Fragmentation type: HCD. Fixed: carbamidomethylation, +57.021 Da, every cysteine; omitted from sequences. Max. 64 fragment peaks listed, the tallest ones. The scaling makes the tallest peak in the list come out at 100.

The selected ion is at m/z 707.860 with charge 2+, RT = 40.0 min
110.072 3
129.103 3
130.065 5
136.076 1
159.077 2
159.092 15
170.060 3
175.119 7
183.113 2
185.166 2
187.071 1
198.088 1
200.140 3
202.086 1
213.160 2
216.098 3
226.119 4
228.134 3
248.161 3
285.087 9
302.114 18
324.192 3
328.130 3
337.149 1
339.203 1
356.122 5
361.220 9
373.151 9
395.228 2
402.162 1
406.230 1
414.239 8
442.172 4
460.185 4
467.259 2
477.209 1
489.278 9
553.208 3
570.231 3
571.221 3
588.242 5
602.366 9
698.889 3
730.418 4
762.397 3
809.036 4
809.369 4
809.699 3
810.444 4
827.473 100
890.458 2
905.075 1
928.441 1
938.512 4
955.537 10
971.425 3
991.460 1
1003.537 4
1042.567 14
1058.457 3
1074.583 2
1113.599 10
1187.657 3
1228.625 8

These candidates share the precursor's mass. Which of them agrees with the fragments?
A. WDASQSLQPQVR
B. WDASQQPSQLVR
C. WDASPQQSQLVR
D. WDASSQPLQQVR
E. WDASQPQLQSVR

E; WDASQPQLQSVR.

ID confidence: confident
Peaks accounted for: 159.077: int(AS), 159.092: imm. W, 175.119: y1, 187.071: int(DA), 198.088: int(SQ-H2O), 216.098: int(SQ), 226.119: int(QP), 302.114: b2, 339.203: int(PQL), 361.220: y3, 373.151: b3, 402.162: int(DASQ), 414.239: y7++, 442.172: b4-H2O, 460.185: b4, 467.259: int(QPQL), 489.278: y4, 570.231: b5-H2O, 571.221: b5-NH3, 588.242: b5, 602.366: y5, 730.418: y6, 810.444: y7-NH3, 827.473: y7, 938.512: y8-NH3, 955.537: y8, 1042.567: y9, 1113.599: y10, 1228.625: y11